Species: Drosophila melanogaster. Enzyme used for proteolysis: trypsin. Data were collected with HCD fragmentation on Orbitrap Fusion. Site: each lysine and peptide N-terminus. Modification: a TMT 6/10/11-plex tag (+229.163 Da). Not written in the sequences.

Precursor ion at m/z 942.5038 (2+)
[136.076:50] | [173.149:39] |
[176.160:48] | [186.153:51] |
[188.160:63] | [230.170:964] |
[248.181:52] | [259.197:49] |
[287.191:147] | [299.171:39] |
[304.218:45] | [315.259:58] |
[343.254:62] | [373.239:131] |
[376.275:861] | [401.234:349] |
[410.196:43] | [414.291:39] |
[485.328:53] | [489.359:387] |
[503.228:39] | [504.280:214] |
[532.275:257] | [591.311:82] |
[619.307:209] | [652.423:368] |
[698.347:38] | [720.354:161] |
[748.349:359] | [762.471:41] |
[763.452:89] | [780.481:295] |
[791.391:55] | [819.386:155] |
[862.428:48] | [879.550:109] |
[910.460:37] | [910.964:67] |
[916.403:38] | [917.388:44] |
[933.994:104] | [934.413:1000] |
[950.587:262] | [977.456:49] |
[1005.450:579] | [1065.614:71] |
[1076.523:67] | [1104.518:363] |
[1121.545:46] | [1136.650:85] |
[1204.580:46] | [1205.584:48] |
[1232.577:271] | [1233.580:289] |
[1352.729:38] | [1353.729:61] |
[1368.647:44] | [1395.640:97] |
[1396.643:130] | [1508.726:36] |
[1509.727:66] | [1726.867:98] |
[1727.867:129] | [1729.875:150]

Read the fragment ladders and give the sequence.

The precursor m/z of 942.5038 at charge 2+ translates to a neutral mass of 1882.993 Da.

y series, reading in from the C-terminus, initial value water plus a proton (19.018):
y1 376.275: +357.257 = K(+229.16)
y2 489.359: +113.084 = L/I
y3 652.423: +163.064 = Y
y4 780.481: +128.058 = Q
y5 879.550: +99.069 = V
y6 950.587: +71.037 = A
y7 1065.614: +115.027 = D
y8 1136.650: +71.036 = A
y10 1352.729: +216.079 = perhaps C + L/I, or D + T, or E + S (order unknown)
Going from the last y ion to the whole peptide (MH+): 531.27 = a stretch that the mass alone does not identify

We read the b series from the N-terminus, starting from a proton (1.007):
b1 287.191: +286.184 = G with the terminal +229.16
b2 401.234: +114.043 = N
b3 532.275: +131.041 = M
b4 619.307: +87.032 = S
b5 748.349: +129.042 = E
b6 819.386: +71.037 = A
b7 934.413: +115.027 = D
b8 1005.450: +71.037 = A
b9 1104.518: +99.068 = V
b10 1232.577: +128.059 = Q
b11 1395.640: +163.063 = Y
b12 1508.726: +113.086 = L/I
From the last b ion to the whole peptide (MH+, less water): 357.26 = K(+229.16)

Matched to GNMSEADAVQYIK, 1882.986 Da calc. Telling L from I takes more than these masses.

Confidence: 0.99
Matched peaks: 136.076 immonium Y; 230.170 tag ion; 259.197 a1; 287.191 b1; 299.171 internal AVQ; 373.239 a2; 376.275 y1; 401.234 b2; 489.359 y2; 504.280 a3; 532.275 b3; 591.311 a4; 619.307 b4; 652.423 y3; 720.354 a5; 748.349 b5; 762.471 y4-H2O; 763.452 y4-NH3; 780.481 y4; 791.391 a6; 819.386 b6; 879.550 y5; 916.403 b7-H2O; 917.388 b7-NH3; 933.994 precursor-NH3++; 934.413 b7; 950.587 y6; 977.456 a8; 1005.450 b8; 1065.614 y7; 1076.523 a9; 1104.518 b9; 1136.650 y8; 1204.580 a10; 1205.584 a10 13C; 1232.577 b10; 1233.580 b10 13C; 1352.729 y10; 1353.729 y10 13C; 1395.640 b11; 1396.643 b11 13C; 1508.726 b12; 1509.727 b12 13C